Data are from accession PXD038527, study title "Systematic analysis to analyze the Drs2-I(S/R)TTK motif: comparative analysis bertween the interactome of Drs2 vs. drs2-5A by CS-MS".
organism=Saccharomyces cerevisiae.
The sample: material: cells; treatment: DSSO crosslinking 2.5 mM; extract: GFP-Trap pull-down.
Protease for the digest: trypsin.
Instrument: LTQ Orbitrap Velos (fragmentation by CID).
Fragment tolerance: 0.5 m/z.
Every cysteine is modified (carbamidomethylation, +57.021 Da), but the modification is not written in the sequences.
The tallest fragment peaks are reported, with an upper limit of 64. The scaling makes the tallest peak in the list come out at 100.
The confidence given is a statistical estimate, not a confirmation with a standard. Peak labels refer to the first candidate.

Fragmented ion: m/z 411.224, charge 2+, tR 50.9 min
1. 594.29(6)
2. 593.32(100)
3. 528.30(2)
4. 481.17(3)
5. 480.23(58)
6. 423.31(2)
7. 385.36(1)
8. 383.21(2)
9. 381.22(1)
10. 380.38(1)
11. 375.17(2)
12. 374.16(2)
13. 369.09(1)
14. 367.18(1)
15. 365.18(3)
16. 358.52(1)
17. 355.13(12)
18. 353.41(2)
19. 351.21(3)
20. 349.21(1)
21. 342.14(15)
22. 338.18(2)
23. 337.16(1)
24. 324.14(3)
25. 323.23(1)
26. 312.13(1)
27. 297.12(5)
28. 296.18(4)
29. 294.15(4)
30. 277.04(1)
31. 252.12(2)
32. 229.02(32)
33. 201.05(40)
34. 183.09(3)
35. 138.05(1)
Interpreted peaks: y_2 +FK (294.15); y_4 +GE (480.23); y_5 +L (593.32); y_5 2+ (297.12); b_2 +DL (229.02); b_3 +L (342.14); b_5 +GE (528.30); b_3-H2O (324.14); a_2 (201.05); y_4 M+1 (481.17); y_5 M+1 (594.29)
First choice: DLLGEFK (0.99)
Mods: none
Molecular formula: C38H60N8O12
Calculated monoisotopic mass: 820.4331 Da
Explained intensity: 83%
Protein's organism: Saccharomyces cerevisiae